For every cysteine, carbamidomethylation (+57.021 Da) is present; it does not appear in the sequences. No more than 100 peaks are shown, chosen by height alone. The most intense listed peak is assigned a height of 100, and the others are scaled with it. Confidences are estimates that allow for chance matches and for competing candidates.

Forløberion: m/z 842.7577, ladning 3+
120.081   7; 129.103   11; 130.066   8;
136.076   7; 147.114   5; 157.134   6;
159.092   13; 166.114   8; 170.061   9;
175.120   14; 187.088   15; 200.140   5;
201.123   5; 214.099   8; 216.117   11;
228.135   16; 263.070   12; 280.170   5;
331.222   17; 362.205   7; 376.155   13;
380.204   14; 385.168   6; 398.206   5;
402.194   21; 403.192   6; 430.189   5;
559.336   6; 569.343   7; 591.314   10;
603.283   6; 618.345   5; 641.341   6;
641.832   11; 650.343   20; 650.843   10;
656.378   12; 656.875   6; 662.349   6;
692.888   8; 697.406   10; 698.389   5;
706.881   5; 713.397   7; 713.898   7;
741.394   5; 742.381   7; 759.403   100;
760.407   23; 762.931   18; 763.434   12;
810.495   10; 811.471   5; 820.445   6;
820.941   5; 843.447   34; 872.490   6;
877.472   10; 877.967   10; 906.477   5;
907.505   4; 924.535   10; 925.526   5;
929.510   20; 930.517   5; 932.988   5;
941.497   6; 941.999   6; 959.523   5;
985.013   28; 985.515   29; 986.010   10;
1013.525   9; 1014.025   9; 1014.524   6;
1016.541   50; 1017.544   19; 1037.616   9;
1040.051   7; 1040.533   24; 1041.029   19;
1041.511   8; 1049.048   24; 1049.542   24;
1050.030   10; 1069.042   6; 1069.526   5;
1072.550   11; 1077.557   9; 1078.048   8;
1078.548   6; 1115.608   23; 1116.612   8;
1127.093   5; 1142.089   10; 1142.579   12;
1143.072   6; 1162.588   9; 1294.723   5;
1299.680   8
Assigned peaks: no ion series assigned
Best hit: no confident match

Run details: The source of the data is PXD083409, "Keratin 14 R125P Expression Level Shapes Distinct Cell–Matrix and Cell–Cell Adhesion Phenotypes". Sample: Homo sapiens. Recorded for this sample: material: integrin adhesion complexes from keratinocytes; time: 72 h culture; extract: DTBP-crosslinked integrin adhesion complex isolation, in-gel trypsin digestion. The digesting enzyme was trypsin. Note that the instrument was Q Exactive HF.